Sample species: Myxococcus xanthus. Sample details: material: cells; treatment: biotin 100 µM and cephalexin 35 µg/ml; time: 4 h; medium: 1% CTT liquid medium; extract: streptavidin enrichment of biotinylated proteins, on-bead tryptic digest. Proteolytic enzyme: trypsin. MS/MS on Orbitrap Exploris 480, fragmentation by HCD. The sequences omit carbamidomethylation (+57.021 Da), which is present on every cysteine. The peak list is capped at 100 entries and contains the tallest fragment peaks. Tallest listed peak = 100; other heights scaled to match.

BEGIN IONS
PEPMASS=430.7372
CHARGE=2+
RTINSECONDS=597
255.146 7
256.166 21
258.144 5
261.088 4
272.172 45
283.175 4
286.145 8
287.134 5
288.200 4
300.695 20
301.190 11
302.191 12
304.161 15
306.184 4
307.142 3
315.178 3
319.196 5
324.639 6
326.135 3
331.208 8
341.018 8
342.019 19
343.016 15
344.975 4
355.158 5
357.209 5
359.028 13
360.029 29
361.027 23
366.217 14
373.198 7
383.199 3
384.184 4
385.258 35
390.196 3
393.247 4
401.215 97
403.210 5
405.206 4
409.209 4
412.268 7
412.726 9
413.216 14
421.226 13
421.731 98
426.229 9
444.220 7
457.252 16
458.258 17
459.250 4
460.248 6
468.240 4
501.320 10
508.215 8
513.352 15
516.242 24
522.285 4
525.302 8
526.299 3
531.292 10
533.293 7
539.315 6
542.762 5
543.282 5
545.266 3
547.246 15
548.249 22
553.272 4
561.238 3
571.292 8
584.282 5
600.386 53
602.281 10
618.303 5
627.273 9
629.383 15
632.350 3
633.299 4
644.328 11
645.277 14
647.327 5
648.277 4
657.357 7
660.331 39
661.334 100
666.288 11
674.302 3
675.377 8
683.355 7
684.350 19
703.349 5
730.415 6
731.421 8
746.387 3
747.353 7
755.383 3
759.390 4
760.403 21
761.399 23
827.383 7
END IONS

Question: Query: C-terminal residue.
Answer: It is arginine (R).

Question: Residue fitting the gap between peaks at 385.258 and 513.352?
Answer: The separation is 128.094, consistent with lysine (K) at residue mass 128.095.

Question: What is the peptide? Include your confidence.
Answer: EMSKLPR (very high, 98%)

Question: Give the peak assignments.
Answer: 421.731 (parent-H2O++), 600.386 (y5), 272.172 (y2), 385.258 (y3), 300.695 (y5++), 513.352 (y4), 366.217 (y6++), 731.421 (y6), 571.292 (b5-H2O), 286.145 (b5-H2O++), 255.146 (y2-NH3), 357.209 (y6-H2O++), 261.088 (b2)